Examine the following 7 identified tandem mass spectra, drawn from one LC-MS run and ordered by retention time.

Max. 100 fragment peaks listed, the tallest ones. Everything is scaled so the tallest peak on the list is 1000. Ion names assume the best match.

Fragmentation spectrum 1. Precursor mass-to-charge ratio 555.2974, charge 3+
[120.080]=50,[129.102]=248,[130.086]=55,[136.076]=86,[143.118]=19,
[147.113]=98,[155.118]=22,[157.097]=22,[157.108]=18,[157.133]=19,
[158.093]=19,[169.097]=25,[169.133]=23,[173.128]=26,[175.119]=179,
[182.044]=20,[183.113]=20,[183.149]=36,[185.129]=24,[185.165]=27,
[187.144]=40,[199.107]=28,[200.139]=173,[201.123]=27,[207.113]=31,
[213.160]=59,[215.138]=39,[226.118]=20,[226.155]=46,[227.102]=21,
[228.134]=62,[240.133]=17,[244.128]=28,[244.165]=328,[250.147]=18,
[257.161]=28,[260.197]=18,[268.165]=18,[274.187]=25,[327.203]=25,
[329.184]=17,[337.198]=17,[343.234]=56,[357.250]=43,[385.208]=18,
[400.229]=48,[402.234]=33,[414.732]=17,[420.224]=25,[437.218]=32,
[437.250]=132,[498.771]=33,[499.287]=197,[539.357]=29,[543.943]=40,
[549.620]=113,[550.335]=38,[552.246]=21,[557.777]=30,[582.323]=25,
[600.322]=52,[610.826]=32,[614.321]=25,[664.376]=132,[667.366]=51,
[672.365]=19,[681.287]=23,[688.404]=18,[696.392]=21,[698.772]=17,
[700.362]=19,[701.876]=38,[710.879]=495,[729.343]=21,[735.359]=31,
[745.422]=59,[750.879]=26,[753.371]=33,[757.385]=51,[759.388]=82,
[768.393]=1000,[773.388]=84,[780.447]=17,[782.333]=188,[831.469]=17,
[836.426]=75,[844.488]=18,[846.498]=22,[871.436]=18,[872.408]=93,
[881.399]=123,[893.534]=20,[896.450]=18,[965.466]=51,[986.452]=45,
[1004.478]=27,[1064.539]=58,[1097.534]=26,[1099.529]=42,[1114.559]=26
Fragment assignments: 768.39: y13++ | 710.88: y12++ | 175.12: y1+ | 200.14: internal-NI-CO | 437.25: y3+ | 664.38: y5+ | 549.62: p-NH3+++ | 136.08: immonium Y | 759.39: y13-H2O++ | 836.43: y7+ | 228.13: internal-NI | 1064.54: y9+ | 965.47: y8+ | 667.37: y11++ | 701.88: y12-H2O++ | 550.34: y4+ | 610.83: y10++ | 557.78: b10++ | 257.16: y2-NH3+ | 244.13: b2+ | 201.12: internal-SL | 173.13: internal-SL-CO | 420.22: y3-NH3+ | 274.19: y2+ | 614.32: b11++ | 227.10: b2-NH3+ | 183.11: internal-SL-H2O | 226.12: b2-H2O+ | 158.09: y1-NH3+ | 157.11: y1-H2O+ | 414.73: b7++
Top hit: KN[+0.9840]SLRVEGDNIYVR
Probability: 0.99
Next best: none

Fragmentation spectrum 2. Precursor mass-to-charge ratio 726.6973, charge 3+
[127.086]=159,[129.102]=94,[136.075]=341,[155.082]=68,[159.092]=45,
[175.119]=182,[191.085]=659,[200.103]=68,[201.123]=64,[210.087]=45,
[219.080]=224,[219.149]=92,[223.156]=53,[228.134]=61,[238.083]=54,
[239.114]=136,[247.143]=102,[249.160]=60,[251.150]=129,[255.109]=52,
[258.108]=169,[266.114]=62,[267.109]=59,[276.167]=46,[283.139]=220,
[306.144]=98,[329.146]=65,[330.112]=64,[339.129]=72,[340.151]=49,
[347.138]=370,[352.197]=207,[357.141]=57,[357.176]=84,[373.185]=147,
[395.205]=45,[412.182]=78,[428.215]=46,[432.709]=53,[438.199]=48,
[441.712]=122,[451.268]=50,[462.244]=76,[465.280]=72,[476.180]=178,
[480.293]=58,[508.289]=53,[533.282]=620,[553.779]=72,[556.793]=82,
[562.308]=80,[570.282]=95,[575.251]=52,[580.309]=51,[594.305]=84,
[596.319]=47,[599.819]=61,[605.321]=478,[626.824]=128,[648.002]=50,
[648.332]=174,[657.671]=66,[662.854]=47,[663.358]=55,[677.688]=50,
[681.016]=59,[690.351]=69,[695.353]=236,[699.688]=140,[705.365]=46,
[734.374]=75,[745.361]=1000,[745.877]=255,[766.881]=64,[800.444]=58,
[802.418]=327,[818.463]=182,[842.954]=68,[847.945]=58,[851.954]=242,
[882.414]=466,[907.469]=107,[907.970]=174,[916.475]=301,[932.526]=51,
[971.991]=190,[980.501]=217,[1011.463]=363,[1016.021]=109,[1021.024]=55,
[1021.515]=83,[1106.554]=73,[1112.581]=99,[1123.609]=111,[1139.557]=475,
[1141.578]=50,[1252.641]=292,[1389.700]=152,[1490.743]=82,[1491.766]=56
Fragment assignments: 745.36: y6+ | 191.09: a2+ | 533.28: y4+ | 1139.56: y9+ | 882.41: y7+ | 347.14: b3+ | 1011.46: y8+ | 802.42: y13++ | 916.48: y15++ | 1252.64: y10+ | 745.88: y12++ | 851.95: y14++ | 695.35: y11++ | 219.08: b2+ | 283.14: b3-CH4SO+ | 980.50: y16++ | 352.20: internal-LTH | 971.99: y16-NH3++ | 175.12: y1+ | 476.18: b4+ | 907.97: y15-NH3++ | 258.11: internal-QE | 1389.70: y11+ | 373.19: y6++ | 239.11: internal-TH | 251.15: internal-HL | 626.82: y10++ | 441.71: y7++ | 1016.02: y17++ | 907.47: y15-H2O++ | 570.28: y9++ | 357.18: internal-QEV | 1021.52: b9-H2O+ | 1490.74: y12+ | 412.18: b4-CH4SO+ | 462.24: y3+ | 465.28: internal-LTHL | 155.08: b2-CH4SO+ | 200.10: internal-AQ | 842.95: y14-H2O++ | 329.15: internal-AQE | 330.11: b3-NH3+ | 267.11: internal-EH | 480.29: internal-THLK | 223.16: internal-HL-CO | 432.71: y7-H2O++ | 508.29: internal-HLKE | 575.25: b5+ | 451.27: internal-VLTH | 677.69: y17+++ | 705.37: p-CH4SO+++ | 276.17: y2+ | 428.22: internal-AQEV | 395.21: internal-KEH | 159.09: immonium W
Top hit: M[+15.9949]AQEVLTHLKEHPDAWTR
Probability: 0.99
Next best: none

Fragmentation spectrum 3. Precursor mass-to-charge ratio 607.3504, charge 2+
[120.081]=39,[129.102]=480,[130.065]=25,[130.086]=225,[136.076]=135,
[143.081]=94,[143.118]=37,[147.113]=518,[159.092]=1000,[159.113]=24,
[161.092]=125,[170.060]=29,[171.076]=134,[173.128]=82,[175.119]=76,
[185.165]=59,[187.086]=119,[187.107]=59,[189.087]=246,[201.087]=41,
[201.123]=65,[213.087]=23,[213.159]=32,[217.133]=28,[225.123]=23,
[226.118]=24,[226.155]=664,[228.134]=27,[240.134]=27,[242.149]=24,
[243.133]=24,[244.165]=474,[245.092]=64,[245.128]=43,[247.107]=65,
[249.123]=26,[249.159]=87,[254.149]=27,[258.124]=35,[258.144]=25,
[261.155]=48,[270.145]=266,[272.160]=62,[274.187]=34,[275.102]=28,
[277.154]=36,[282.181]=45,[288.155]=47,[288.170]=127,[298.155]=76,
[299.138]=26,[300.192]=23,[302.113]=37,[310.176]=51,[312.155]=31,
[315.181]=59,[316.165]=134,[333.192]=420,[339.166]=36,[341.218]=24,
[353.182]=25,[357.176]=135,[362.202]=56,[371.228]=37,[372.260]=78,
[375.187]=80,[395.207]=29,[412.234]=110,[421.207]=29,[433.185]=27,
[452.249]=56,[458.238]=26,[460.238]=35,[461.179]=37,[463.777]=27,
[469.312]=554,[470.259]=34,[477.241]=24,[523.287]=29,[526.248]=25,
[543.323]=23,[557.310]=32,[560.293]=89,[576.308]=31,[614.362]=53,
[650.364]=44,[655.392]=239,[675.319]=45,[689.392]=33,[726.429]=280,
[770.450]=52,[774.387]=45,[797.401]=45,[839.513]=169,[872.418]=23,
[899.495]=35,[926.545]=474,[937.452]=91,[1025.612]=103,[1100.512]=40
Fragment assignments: 159.09: immonium W | 226.16: y2-H2O+ | 469.31: y4+ | 147.11: y1+ | 129.10: y1-H2O+ | 926.55: y8+ | 244.17: y2+ | 726.43: y6+ | 270.15: b3-H2O+ | 189.09: b2+ | 655.39: y5+ | 130.09: y1-NH3+ | 839.51: y7+ | 357.18: b4-H2O+ | 171.08: b2-H2O+ | 161.09: a2+ | 412.23: internal-WPK | 1025.61: y9+ | 173.13: internal-TV-CO | 375.19: b4+ | 372.26: y3+ | 201.12: internal-TV | 272.16: internal-SLA | 187.11: internal-VS | 288.16: b3+ | 282.18: internal-VSL-H2O | 371.23: internal-VSLA | 258.12: internal-AW | 470.26: b5-H2O+ | 463.78: y8++ | 254.15: internal-SLA-H2O | 458.24: internal-SLAW | 159.11: internal-VS-CO | 300.19: internal-VSL
Top hit: STVSLAWPKPK
Probability: 0.99
Next best: none

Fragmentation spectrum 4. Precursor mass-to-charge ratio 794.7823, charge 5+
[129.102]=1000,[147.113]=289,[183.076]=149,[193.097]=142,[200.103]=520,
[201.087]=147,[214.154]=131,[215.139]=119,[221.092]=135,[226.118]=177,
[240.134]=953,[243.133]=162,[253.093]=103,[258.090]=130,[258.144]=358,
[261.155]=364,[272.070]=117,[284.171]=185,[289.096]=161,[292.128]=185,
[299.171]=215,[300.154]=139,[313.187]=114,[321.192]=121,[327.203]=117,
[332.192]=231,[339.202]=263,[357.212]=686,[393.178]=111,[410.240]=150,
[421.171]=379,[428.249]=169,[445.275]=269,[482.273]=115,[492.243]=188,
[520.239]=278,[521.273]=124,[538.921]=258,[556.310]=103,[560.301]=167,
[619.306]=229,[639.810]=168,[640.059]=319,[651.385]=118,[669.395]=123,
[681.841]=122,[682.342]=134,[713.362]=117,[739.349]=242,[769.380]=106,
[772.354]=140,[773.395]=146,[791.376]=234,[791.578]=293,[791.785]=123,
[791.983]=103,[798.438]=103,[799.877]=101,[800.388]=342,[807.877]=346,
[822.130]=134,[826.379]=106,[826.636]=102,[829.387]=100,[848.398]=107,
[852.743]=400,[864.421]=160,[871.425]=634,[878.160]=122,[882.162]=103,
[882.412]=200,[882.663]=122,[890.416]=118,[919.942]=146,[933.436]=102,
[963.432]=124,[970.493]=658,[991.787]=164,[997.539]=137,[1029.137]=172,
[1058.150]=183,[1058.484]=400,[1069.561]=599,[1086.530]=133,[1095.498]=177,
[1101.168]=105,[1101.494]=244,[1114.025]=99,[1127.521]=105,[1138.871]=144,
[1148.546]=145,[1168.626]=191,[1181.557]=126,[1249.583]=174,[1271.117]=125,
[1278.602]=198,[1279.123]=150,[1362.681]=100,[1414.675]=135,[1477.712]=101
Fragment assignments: 129.10: y1-H2O+ | 240.13: b2-H2O+ | 357.21: b3+ | 200.10: internal-AQ | 852.74: y22+++ | 1058.48: y27+++ isotope | 261.16: y2+ | 258.14: b2+ | 807.88: y14++ | 791.58: p-NH3^5 isotope | 147.11: y1+ | 445.28: y4+ | 339.20: b3-H2O+ | 538.92: y14+++ | 1101.49: y28+++ isotope | 739.35: y13++ | 791.38: p-NH3^5 | 332.19: y3+ | 619.31: y16+++ | 299.17: internal-VAQ | 1278.60: y22++ | 1058.15: y27+++ | 1249.58: y11+ | 428.25: b4+ | 560.30: y5+ | 991.79: y25+++ | 243.13: internal-LE | 289.10: internal-QC[+57.0215] | 864.42: y15++ | 410.24: b4-H2O+ | 183.08: internal-EA-H2O | 201.09: internal-EA | 919.94: y16-NH3++ | 1148.55: y10+ | 1138.87: y29+++ | 300.15: internal-DIA | 997.54: b9+ | 1414.68: b12+ | 682.34: y12++ isotope | 258.09: internal-PC[+57.0215] | 1181.56: y30+++ | 963.43: y8+ | 791.79: p-NH3^5 2nd isotope | 669.40: b6+ | 681.84: y12++ | 215.14: internal-IT | 651.39: b6-H2O+ | 313.19: internal-AQL | 848.40: y7+ | 1101.17: y28+++ | 253.09: internal-HD | 556.31: b5+ | 798.44: b7+ | 791.98: p-NH3^5 3rd isotope | 1477.71: y13+ | 1362.68: y12+
Top hit: EKVAQLEAQC[+57.0215]QEPC[+57.0215]KDTVQIHDITGKDC[+57.0215]QDIANK
Probability: 0.99
Next best: none

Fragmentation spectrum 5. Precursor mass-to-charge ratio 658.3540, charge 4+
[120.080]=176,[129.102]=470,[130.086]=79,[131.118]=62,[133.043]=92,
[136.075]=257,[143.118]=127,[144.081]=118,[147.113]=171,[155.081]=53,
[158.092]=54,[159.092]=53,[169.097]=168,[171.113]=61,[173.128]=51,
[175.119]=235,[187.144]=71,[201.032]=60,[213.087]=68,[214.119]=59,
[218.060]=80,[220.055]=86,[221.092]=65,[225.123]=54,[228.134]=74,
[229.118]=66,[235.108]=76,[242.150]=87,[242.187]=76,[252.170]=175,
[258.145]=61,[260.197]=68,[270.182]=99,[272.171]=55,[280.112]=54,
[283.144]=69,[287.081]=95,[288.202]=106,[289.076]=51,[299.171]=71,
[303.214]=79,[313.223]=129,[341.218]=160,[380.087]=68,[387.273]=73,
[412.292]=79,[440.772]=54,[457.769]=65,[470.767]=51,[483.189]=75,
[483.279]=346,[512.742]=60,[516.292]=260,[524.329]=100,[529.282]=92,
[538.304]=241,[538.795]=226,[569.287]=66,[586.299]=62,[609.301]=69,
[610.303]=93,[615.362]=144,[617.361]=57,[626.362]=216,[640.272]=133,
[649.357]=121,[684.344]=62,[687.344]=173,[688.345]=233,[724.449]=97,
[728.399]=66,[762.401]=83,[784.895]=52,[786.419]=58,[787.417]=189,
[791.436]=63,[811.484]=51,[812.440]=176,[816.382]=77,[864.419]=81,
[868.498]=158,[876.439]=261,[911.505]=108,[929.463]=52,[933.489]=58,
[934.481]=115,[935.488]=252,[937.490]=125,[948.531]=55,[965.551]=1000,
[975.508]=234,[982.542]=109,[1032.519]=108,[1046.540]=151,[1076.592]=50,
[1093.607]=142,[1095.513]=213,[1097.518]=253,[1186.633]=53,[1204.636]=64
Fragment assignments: 965.55: y9+ | 483.28: y9++ | 136.08: immonium Y | 538.30: y10-H2O++ | 175.12: y1+ | 538.80: y10-NH3++ | 787.42: y14++ | 120.08: immonium F | 868.50: y8+ | 1093.61: y10+ | 288.20: y2+ | 524.33: y4+ | 724.45: y6+ | 529.28: b9++ | 242.15: y6+++ | 242.19: b2+ | 483.19: internal-DFYG | 387.27: y3+ | 299.17: internal-GIQ | 728.40: b6+ | 1204.64: b10+ | 684.34: b11++ | 948.53: y9-NH3+ | 158.09: y1-NH3+ | 811.48: y7+ | 1076.59: y10-NH3+
Top hit: KLKDDQTLDFYGIQPGSTVHVLR
Probability: 0.99
Next best: none

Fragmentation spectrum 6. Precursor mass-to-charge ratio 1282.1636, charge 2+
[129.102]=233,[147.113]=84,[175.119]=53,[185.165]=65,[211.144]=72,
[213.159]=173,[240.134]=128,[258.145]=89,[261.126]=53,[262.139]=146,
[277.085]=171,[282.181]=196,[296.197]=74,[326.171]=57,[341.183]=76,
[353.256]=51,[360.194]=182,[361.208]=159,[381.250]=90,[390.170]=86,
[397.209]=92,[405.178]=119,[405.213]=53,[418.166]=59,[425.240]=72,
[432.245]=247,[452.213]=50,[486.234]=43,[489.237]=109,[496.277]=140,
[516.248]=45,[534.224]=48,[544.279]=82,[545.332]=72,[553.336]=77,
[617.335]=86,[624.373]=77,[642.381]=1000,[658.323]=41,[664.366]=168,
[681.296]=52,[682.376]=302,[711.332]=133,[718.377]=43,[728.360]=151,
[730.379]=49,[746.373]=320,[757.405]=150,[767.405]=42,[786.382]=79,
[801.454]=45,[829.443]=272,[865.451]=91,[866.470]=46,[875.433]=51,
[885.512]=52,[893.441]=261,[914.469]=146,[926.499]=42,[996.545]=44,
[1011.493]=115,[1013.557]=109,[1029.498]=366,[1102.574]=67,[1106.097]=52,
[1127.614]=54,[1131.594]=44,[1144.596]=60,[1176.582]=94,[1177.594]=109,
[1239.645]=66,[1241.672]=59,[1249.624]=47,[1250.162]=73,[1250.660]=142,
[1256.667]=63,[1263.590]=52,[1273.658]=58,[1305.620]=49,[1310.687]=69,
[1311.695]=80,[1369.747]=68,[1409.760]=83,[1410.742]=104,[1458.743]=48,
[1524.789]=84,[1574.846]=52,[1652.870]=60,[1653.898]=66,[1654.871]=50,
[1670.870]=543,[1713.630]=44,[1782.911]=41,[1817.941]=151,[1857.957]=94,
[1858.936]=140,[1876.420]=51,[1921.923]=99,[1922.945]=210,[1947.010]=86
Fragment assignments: 642.38: y6+ | 1670.87: y15+ | 1029.50: b9-H2O+ | 746.37: b6+ | 682.38: b6-CH4SO+ | 829.44: b7-CH4SO+ | 893.44: b7+ | 432.25: y4+ | 129.10: y1-H2O+ | 282.18: internal-PLA | 360.19: b3+ | 213.16: b2+ | 277.09: internal-M[+15.9949]E | 361.21: y3+ | 728.36: b6-H2O+ | 1817.94: y16+ | 757.41: y7+ | 262.14: y2+ | 1250.66: p-CH4SO++ isotope | 496.28: internal-PLAVD | 240.13: internal-EK-H2O | 405.18: internal-M[+15.9949]EK | 1177.59: b10-H2O+ isotope | 489.24: b4+ | 1013.56: y9+ | 1921.92: b16+ | 1176.58: b10-H2O+ | 397.21: internal-DPLA | 865.45: a7+ | 381.25: internal-PLAV | 258.15: internal-EK | 390.17: internal-LM[+15.9949]E | 617.34: b5+ | 1947.01: y17+ | 147.11: y1+ | 544.28: internal-PGFLE | 624.37: y6-H2O+ | 553.34: b5-CH4SO+ | 341.18: internal-KDP | 296.20: b3-CH4SO+ | 1250.16: p-CH4SO++ | 211.14: internal-PL | 425.24: b4-CH4SO+ | 545.33: y5+ | 1369.75: y12+ | 1102.57: y19++ | 185.17: a2+ | 1652.87: y15-H2O+ | 1273.66: p-NH3++ | 326.17: internal-DPL | 1127.61: y10+ | 261.13: internal-LM[+15.9949] | 405.21: internal-KEF | 885.51: y8+ | 875.43: b7-H2O+ | 534.22: internal-M[+15.9949]EKE | 996.55: y9-NH3+ | 718.38: a6+ | 926.50: b8-CH4SO+ | 658.32: internal-PGFLEN
Top hit: VLM[+15.9949]EKEFPGFLENQKDPLAVDK
Probability: 0.99
Next best: none

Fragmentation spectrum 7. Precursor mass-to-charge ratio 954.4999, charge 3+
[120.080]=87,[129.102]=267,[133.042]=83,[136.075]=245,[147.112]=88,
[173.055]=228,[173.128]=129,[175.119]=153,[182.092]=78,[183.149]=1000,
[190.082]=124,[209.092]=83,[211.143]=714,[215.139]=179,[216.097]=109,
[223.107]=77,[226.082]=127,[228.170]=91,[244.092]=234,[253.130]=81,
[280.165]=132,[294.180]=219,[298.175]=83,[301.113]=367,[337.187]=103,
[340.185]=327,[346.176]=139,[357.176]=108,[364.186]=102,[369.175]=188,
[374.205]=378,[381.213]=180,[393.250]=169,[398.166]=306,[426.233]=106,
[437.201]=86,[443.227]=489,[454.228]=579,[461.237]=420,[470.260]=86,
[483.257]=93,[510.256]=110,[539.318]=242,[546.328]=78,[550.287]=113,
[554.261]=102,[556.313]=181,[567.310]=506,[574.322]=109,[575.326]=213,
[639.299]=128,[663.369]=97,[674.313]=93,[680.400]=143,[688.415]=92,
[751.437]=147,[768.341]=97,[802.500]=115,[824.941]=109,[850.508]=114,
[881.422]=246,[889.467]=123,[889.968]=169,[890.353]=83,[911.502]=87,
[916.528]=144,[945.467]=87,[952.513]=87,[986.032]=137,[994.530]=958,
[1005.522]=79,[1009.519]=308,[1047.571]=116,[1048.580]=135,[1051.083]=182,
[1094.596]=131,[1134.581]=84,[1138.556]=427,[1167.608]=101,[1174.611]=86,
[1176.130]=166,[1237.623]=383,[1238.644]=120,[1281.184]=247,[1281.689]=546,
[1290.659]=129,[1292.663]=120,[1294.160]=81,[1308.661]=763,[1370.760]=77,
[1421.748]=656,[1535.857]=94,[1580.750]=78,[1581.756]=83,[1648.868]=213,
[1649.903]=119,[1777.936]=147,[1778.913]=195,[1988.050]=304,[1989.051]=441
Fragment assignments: 994.53: y17++ | 1308.66: y11+ | 1421.75: y12+ | 454.23: internal-DQPL | 1281.69: y22++ isotope | 567.31: internal-PIENI | 1989.05: y17+ isotope | 1138.56: y9+ | 461.24: internal-PLYS | 1237.62: y10+ | 374.21: internal-PLY | 301.11: b3+ | 340.19: internal-PIE | 1009.52: y8+ | 398.17: b4+ | 1988.05: y17+ | 129.10: y1-H2O+ | 1281.18: y22++ | 881.42: y7+ | 136.08: immonium Y | 173.06: b2+ | 294.18: y2+ | 1648.87: y14+ | 1051.08: y18++ | 381.21: y3+ | 889.97: y15++ isotope | 1176.13: y20++ | 1777.94: y15+ | 680.40: internal-PIENIL | 986.03: y17-NH3++ | 280.17: internal-SIP-H2O | 1094.60: y19++ | 1290.66: y11-H2O+ | 639.30: y5+ | 889.47: y15++ | 1047.57: b19++ | 510.26: y4+ | 574.32: internal-PLYSI | 824.94: y14++ | 357.18: internal-IEN | 364.19: y3-NH3+ | 1167.61: b21-H2O++ | 768.34: y6+ | 674.31: b6+ | 147.11: y1+ | 120.08: immonium F | 470.26: internal-IENI | 298.18: internal-SIP
Top hit: GDQPLYSIPIENILAVEKLEEESFK
Probability: 0.99
Next best: none

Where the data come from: Material from Homo sapiens was analysed. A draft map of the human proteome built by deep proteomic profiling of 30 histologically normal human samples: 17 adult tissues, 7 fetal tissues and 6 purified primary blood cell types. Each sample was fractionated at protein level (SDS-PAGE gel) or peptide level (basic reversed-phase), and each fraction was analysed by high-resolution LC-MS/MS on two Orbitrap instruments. The sample: clinical group: histologically normal; time: fetal; material: heart; extract: basic reversed-phase peptide fractionation; method: basic reversed-phase fractionation, LTQ Orbitrap Elite; fraction: 14. The protease used was trypsin. MS/MS fragmentation: HCD.